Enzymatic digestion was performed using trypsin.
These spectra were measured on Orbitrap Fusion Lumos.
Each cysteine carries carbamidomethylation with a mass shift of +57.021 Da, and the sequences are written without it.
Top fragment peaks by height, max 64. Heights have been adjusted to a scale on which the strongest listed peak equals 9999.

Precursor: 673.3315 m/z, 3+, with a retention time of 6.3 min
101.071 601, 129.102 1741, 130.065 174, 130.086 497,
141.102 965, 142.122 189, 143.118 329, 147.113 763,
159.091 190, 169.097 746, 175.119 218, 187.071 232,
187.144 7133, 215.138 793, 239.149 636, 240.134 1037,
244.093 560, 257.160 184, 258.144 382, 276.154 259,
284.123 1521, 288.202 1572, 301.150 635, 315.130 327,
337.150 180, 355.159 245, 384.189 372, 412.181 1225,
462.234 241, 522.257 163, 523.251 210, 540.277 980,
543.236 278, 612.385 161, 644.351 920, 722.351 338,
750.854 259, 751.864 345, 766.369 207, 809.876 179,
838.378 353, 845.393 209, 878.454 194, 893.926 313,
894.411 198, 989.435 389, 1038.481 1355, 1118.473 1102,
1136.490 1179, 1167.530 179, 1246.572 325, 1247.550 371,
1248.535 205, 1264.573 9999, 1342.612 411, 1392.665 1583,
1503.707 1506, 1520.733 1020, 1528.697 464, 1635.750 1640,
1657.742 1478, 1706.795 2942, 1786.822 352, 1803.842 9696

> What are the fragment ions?
1264.573 = y9+, 1803.842 = y14+, 187.144 = a2+, 1706.795 = y13+, 129.102 = y1-H2O+, 1635.750 = y12+, 1392.665 = y10+, 284.123 = int PAD, 1503.707 = y11-NH3+, 1038.481 = y7+, 412.181 = int PADQ, 1520.733 = y11+, 540.277 = int PADQK, 141.102 = int PA-CO, 215.138 = b2+, 147.113 = y1+, 169.097 = int PA, 101.071 = imm. Q, 244.093 = int DQ, 130.086 = y1-NH3+, 258.144 = y2-H2O+, 1247.550 = y9-NH3+, 1786.822 = y14-NH3+, 751.864 = y11-H2O++, 722.351 = y5+, 315.130 = int ADQ, 1246.572 = y9-H2O+, 543.236 = int PECR, 276.154 = y2+, 462.234 = y3+, 187.071 = int AD, 845.393 = y13-NH3++, 878.454 = y6+, 159.091 = imm. W, 257.160 = int QK, 809.876 = y12-NH3++, 1167.530 = y8+

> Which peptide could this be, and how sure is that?
1. TLPADQKPECRPYWEK - 0.99

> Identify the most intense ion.
That's y9+ at m/z 1264.573, in other words the last 9 residues (PECRPYWEK), charge 1+.